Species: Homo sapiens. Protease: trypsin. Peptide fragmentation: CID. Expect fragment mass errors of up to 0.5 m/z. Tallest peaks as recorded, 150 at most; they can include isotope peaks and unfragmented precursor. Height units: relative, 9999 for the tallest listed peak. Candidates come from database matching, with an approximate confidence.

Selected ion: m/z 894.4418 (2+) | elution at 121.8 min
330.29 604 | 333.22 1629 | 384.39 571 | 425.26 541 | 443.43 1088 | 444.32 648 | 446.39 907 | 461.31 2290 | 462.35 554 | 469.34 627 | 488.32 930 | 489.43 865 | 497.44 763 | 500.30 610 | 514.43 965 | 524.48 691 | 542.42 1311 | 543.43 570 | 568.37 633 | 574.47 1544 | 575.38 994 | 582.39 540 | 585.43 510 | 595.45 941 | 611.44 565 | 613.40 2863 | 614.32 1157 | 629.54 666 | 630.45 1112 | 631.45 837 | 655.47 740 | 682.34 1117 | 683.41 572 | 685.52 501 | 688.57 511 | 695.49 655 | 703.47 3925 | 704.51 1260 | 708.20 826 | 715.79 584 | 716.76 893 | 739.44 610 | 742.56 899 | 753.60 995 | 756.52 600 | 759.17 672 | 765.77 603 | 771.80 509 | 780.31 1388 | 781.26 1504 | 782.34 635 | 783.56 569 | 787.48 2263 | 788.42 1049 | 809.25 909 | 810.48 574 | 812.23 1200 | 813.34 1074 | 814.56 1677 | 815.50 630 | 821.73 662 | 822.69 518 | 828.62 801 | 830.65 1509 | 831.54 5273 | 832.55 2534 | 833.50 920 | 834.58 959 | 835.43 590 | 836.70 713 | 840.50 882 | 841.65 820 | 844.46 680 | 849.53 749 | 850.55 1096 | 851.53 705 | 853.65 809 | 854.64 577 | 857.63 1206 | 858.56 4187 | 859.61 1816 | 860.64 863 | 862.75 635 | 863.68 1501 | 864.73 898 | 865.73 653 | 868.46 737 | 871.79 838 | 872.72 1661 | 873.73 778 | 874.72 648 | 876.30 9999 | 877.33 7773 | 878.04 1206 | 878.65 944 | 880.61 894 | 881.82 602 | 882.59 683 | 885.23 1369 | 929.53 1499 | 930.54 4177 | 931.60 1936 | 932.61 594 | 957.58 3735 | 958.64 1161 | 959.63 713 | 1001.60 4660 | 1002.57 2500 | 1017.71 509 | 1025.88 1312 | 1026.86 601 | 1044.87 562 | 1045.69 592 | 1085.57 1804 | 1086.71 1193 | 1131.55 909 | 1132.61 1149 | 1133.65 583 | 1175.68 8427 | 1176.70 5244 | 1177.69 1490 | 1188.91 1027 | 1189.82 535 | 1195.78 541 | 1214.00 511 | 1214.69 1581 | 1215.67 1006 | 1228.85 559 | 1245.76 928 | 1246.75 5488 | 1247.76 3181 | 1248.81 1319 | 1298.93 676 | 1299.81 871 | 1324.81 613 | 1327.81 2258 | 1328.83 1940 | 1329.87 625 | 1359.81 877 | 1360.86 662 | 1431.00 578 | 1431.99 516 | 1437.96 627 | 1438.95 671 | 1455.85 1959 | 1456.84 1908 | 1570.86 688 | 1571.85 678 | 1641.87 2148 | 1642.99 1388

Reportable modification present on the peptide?
Yes, the peptide bears propionamide on C7.

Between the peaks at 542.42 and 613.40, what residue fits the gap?
Delta = 70.98; match: alanine (A) (residue mass 71.04).

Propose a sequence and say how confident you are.
VEEALAC[+71.0371]AVQELQDAK - 0.90

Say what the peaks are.
a3 at 330.29 | y3 at 333.22 | y4 at 461.31 | y4 iso1 at 462.35 | a5 at 514.43 | b5-H2O at 524.48 | b5 at 542.42 | b5 iso1 at 543.43 | y5 at 574.47 | a6 at 585.43 | b6-H2O at 595.45 | b6 at 613.40 | b6 iso1 at 614.32 | y6-H2O at 685.52 | y6 at 703.47 | y6 iso1 at 704.51 | b7 at 787.48 | b7 iso1 at 788.42 | y7 at 831.54 | y7 iso1 at 832.55 | b8-H2O at 840.50 | b8 at 858.56 | b8 iso1 at 859.61 | a9 at 929.53 | y8 at 930.54 | y8 iso1 at 931.60 | b9 at 957.58 | b9 iso1 at 958.64 | y9 at 1001.60 | y9 iso1 at 1002.57 | b10 at 1085.57 | b10 iso1 at 1086.71 | y10 at 1175.68 | y10 iso1 at 1176.70 | b11 at 1214.69 | b11 iso1 at 1215.67 | y11 at 1246.75 | y11 iso1 at 1247.76 | a12 at 1299.81 | b12 at 1327.81 | b12 iso1 at 1328.83 | y12 at 1359.81 | y12 iso1 at 1360.86 | b13 at 1455.85 | b13 iso1 at 1456.84 | b14 at 1570.86 | b14 iso1 at 1571.85 | b15 at 1641.87 | b15 iso1 at 1642.99

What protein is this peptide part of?
FYVE and coiled-coil domain-containing protein 1 (FYCO1, Q9BQS8), residues 922 to 937.